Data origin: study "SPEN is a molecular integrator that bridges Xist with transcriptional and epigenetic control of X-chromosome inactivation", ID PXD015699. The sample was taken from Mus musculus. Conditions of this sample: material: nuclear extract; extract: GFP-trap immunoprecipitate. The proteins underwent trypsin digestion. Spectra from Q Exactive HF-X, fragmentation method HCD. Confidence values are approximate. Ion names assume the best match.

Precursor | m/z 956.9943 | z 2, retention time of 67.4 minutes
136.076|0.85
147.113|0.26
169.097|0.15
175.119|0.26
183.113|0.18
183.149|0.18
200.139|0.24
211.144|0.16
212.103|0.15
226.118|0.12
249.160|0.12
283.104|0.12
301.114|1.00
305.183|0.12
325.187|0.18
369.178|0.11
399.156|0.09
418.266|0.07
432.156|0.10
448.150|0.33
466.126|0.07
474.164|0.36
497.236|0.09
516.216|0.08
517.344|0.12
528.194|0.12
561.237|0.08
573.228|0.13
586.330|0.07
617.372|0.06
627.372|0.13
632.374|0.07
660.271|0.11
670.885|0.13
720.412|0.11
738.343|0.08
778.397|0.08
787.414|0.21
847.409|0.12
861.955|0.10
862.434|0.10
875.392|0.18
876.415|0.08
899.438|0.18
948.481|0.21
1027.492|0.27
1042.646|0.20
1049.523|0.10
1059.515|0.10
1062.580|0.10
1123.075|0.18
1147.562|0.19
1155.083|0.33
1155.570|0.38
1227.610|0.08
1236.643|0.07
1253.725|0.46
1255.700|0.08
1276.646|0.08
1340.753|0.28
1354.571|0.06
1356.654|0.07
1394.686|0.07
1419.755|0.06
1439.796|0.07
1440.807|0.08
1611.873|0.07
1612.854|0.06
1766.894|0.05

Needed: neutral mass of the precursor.
1911.974 Da, obtained as 2 × (m/z − 1.00728).

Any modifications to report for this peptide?
Yes. What should be reported: acetylation on the N-terminus.

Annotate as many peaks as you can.
y1 (147.113), y4 (517.344), y5 (632.374), y9 (1042.646), y11 (1253.725), y11++ (627.372), y12 (1340.753), y12++ (670.885), y13 (1439.796), y13++ (720.412), y15 (1611.873), b4 (474.164), b5 (573.228), b6 (660.271), b16 (1766.894), y16-NH3++ (861.955), prec-NH3++ (948.481), internal QGD (301.114), y13 iso1 (1440.807)

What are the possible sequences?
1) (ac)-MQGDVSPNPSLIDRTIK: firm, 99%

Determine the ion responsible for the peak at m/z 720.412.
The signal at m/z 720.412 corresponds to y13++, namely the last 13 residues (VSPNPSLIDRTIK), charge 2+.

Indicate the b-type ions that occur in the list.
b4, b5, b6 and b16.

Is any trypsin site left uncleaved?
Missed cleavages: 1; C-terminal to R14.